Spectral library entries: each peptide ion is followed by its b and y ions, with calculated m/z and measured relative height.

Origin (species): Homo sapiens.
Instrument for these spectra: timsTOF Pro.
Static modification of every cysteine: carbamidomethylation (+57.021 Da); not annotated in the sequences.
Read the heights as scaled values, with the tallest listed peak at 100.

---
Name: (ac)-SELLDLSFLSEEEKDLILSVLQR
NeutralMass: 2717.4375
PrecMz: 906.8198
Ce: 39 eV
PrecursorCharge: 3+
MZ: [372.1765, 941.6143, 715.4461, 485.2606, 600.2875, 515.3300, 1117.5994, 828.5302, 416.2616, 657.3930, 713.3716, 886.4937, 829.9516, 945.9646, 1060.5562, 1002.5066, 1060.0859, 303.1775, 259.0925, 358.2267, 1174.1414, 1003.5439, 786.4356, 947.4720, 1313.7787, 471.3108, 960.0278, 1230.6835, 1571.8639, 602.3621, 800.4036, 1276.6307, 1184.7361]
abundance: [100, 96, 94, 78, 78, 69, 69, 68, 63, 58, 58, 56, 55, 51, 49, 46, 44, 43, 42, 42, 42, 35, 29, 28, 27, 25, 21, 21, 19, 18, 13, 9, 8]
ion: ["b3", "y8", "y6", "b4", "b5", "y4", "y19²⁺", "y7", "y3", "y11²⁺", "b6", "y15²⁺", "y14²⁺", "b16²⁺", "b9", "b17²⁺", "y18²⁺", "y2", "b2", "y6²⁺", "y20²⁺", "y17²⁺", "y13²⁺", "b8", "y11", "y8²⁺", "y16²⁺", "y21²⁺", "y13", "y5", "b7", "b11", "y10"]

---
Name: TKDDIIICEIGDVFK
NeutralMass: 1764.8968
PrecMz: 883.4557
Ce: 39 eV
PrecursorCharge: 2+
MZ: [345.1768, 565.2980, 1421.7345, 460.2038, 573.2878, 393.2496, 1193.6234, 1088.5293, 799.4560, 678.3821, 294.1812, 1080.5394, 686.3719, 1472.7301, 1536.7615, 959.4866, 807.4247, 1373.6617, 967.4553, 508.2766, 1306.7075]
abundance: [100, 76, 76, 74, 69, 67, 66, 59, 58, 55, 52, 50, 49, 49, 48, 40, 30, 30, 27, 26, 26]
ion: ["b3", "y5", "y12", "b4", "b5", "y3", "y10", "b9", "b7", "y6", "y2", "y9", "b6", "b13", "y13", "b8", "y7", "b12", "y8", "y4", "y11"]

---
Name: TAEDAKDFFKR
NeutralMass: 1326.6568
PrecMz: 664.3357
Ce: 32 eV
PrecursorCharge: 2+
MZ: [597.3508, 911.5098, 450.2823, 731.3206, 1026.5367, 303.2139, 712.3777, 840.4727, 1155.5793, 1025.4574, 488.1987, 1153.5524]
abundance: [100, 96, 63, 60, 58, 57, 49, 48, 48, 42, 37, 16]
ion: ["y4", "y7", "y3", "b7", "y8", "y2", "y5", "y6", "y9", "b9", "b5", "b10"]

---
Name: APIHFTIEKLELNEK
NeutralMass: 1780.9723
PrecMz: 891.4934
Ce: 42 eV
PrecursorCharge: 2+
MZ: [1002.5466, 282.1812, 390.1983, 632.3250, 566.3085, 276.1554, 909.4829, 1500.8057, 419.2401, 503.2824, 667.3562, 780.4403, 1037.5779, 1150.6619, 1363.7467, 1392.7886, 1506.8315, 1216.6783, 1613.8898, 873.5040, 745.4091, 1279.7045]
abundance: [100, 94, 94, 94, 90, 61, 55, 55, 51, 46, 45, 33, 30, 30, 30, 28, 28, 22, 16, 15, 13, 13]
ion: ["y8", "b3", "y3", "y5", "b5", "y2", "b8", "y12", "b4", "y4", "b6", "b7", "b9", "b10", "y11", "b12", "b13", "y10", "y13", "y7", "y6", "b11"]

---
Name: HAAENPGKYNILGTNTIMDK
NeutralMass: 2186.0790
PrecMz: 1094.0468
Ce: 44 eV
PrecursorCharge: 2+
MZ: [523.2260, 607.3120, 1382.6985, 1195.5854, 879.4241, 1082.5013, 409.1830]
abundance: [100, 96, 80, 70, 40, 40, 36]
ion: ["b5", "y5", "y12", "b11", "y8", "b10", "b4"]

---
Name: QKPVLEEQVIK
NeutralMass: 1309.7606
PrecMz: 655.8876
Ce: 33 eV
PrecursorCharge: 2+
MZ: [1054.6143, 260.1969, 616.3665, 858.4931, 957.5615, 487.3239, 354.2136, 745.4091, 566.3661, 1164.6624]
abundance: [100, 75, 71, 70, 61, 53, 51, 39, 31, 10]
ion: ["y9", "y2", "y5", "y7", "y8", "y4", "b3", "y6", "b5", "b10"]

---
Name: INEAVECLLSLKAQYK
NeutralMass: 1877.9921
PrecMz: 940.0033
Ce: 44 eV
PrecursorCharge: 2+
MZ: [357.1768, 428.2140, 527.2824, 1451.7927, 1352.7242, 509.2718, 1522.8298, 656.3250]
abundance: [100, 76, 67, 45, 44, 42, 34, 9]
ion: ["b3", "b4", "b5", "y12", "y11", "y4", "y13", "b6"]

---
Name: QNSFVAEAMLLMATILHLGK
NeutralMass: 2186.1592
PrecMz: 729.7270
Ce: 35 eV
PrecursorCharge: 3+
MZ: [454.2773, 567.3613, 781.4930, 492.2890, 426.7687, 1096.6547, 204.1343, 548.8310, 983.5707, 647.3148, 852.5302, 680.4454, 847.3945, 806.4517, 317.2183, 330.1408, 776.3574, 1204.6030, 978.4349, 1540.8590, 1209.7388, 670.8932, 1091.5190, 576.2776]
abundance: [100, 78, 78, 61, 60, 54, 46, 46, 46, 43, 39, 36, 36, 32, 31, 26, 26, 19, 18, 18, 14, 7, 7, 7]
ion: ["y4", "y5", "y7", "y9²⁺", "y8²⁺", "y10", "y2", "y10²⁺", "y9", "b6", "y8", "y6", "b8", "y15²⁺", "y3", "b3", "b7", "b11", "b9", "y14", "y11", "y12²⁺", "b10", "b5"]

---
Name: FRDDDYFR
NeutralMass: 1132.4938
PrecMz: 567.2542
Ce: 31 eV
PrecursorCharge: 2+
MZ: [649.2576, 534.2307, 600.2776, 715.3046, 419.2037, 812.3210, 485.2507, 959.3893, 830.3315]
abundance: [100, 99, 96, 83, 78, 74, 68, 67, 12]
ion: ["b5", "b4", "y4", "y5", "b3", "b6", "y3", "b7", "y6"]

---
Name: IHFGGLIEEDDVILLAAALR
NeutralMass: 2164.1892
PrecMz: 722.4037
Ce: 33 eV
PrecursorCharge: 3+
MZ: [727.4825, 719.8643, 501.3144, 663.3223, 1226.5688, 840.5665, 430.2773, 1325.6372, 614.3984, 498.7611, 625.3456, 868.4669, 1054.6619, 1438.7213, 1298.7314, 738.4297, 939.5040, 613.7880, 939.6349, 1169.6888, 251.1503, 1551.8053]
abundance: [100, 94, 93, 85, 81, 71, 64, 64, 63, 51, 49, 45, 45, 41, 40, 35, 33, 31, 23, 22, 13, 10]
ion: ["y7", "b13²⁺", "y5", "b12²⁺", "b11", "y8", "y4", "b12", "y6", "b9²⁺", "b6", "b16²⁺", "y10", "b13", "y12", "b7", "b18²⁺", "b11²⁺", "y9", "y11", "b2", "b14"]

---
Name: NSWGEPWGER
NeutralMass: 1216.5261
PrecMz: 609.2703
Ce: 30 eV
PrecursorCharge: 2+
MZ: [830.3792, 388.1615, 644.3151, 547.2623, 773.3577, 445.1830, 1016.4584, 361.1830, 574.2256]
abundance: [100, 84, 72, 36, 33, 31, 27, 26, 15]
ion: ["y7", "b3", "y5", "y4", "y6", "b4", "y8", "y3", "b5"]